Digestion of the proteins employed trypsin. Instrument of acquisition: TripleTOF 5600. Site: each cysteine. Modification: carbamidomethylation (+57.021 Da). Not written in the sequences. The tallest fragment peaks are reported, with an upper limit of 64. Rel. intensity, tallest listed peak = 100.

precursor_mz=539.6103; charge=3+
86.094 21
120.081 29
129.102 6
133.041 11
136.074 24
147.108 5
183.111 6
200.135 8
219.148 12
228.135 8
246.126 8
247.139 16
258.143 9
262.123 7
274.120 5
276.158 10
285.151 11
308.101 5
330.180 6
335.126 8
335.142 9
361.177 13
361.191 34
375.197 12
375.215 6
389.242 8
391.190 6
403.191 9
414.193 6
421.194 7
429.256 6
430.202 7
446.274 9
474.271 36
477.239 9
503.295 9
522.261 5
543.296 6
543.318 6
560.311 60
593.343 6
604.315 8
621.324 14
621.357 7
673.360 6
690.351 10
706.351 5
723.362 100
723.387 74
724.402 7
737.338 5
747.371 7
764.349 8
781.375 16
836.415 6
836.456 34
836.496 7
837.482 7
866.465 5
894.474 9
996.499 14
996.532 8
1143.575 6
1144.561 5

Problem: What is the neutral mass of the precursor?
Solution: 1615.809 Da, i.e. (m/z − 1.00728) × 3.

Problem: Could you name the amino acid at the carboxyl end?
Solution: It is lysine (K).

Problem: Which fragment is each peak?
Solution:
y(2) +EK: 276.158
y(3) +I: 389.242
y(4) +N: 503.295
y(5) +G: 560.311
y(6) +Y: 723.362
y(7) +L: 836.456
y(8) +C: 996.499
y(9) +F: 1143.575
b(2) +VF: 247.139
b(3) +N: 361.191
b(4) +L: 474.271
b(6) +FC: 781.375
b(7) +L: 894.474
y(1)-H2O: 129.102
y(2)-H2O: 258.143
y(6)-NH3: 706.351
b(5)-NH3: 604.315
b(6)-NH3: 764.349
a(2): 219.148
a(7): 866.465
internal NL: 228.135
internal FN: 262.123
internal LFC: 421.194
imm L/I: 86.094
imm F: 120.081
imm Y: 136.074

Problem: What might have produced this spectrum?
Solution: VFNLFCLYGNIEK
Match probability: 99%